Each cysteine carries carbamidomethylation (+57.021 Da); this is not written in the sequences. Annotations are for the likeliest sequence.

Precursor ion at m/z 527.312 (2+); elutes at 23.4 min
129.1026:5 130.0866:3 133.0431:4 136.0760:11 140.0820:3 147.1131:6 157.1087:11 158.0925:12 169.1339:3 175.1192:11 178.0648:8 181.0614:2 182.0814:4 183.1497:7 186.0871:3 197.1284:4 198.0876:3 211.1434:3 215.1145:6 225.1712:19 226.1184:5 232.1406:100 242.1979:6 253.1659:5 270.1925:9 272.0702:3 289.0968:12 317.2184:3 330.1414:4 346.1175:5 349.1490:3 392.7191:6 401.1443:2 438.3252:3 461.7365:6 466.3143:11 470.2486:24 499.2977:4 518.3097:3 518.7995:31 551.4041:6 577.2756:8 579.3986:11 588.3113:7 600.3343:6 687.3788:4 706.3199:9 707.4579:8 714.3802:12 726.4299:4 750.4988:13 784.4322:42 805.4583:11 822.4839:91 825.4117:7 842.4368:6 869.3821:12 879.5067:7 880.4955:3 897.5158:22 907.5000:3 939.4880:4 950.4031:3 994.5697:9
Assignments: y1 = 175.1192, y2 = 232.1406, y5 = 588.3113, y6 = 687.3788, y7 = 784.4322, y7^2+ = 392.7191, y8 = 897.5158, b2 = 270.1925, b4 = 466.3143, b5 = 579.3986, b6 = 707.4579, b7 = 822.4839, b8 = 879.5067, y1-H2O = 157.1087, y1-NH3 = 158.0925, y2-NH3 = 215.1145, y3-NH3 = 330.1414, y8-NH3 = 880.4955, b2-NH3 = 253.1659, b7-NH3 = 805.4583, a2 = 242.1979, a5 = 551.4041, p-H2O^2+ = 518.3097, p-NH3^2+ = 518.7995, int PV-CO = 169.1339, int PV = 197.1284
ID: RLPVIQDGR
Confidence: tentative
Could also be: RLPVLQDGR, tentative
Apparently also in the isolation window: LPQNGPEGLK [z=2] - y1 = 147.1131, b2 = 211.1434, y3 = 317.2184, y6 = 600.3343, y7 = 714.3802, y8 = 842.4368, y9 = 939.4880

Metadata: The sample under study is from Moorella thermoacetica ATCC 39073. Recorded for this sample: strain: ATCC 39073. Proteins were subjected to digestion with trypsin. Measured on Orbitrap Fusion Lumos (HCD).